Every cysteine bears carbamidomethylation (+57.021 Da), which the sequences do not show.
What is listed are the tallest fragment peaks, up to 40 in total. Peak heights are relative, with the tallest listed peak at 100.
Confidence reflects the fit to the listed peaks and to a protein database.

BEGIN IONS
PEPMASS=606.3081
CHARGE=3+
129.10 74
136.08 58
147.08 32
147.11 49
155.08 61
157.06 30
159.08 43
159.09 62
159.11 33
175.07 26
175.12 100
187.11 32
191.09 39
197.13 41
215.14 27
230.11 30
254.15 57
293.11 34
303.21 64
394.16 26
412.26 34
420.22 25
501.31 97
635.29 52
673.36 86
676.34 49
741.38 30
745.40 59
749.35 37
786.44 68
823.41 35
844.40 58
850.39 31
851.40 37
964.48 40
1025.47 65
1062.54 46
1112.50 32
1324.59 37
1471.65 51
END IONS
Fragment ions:
147.11: y1+
412.26: y4+
129.10: y1-H2O+
136.08: immonium Y
159.09: immonium W
Match: SRYDHWIGGAYVPPAK
Certainty: about even, 60%
Not ruled out: something unlisted (about even, 40%)
Precursor neutral mass: 1815.902 Da

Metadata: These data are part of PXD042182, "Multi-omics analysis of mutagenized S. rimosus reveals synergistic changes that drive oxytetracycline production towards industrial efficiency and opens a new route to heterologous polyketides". Derived from Streptomyces rimosus subsp. rimosus. Conditions of this sample: material: cells. The enzyme used for digestion was trypsin. These spectra were measured on Q Exactive HF. The peak lists were processed by MaxQuant, which moves fragments of known charge to their 1+ m/z.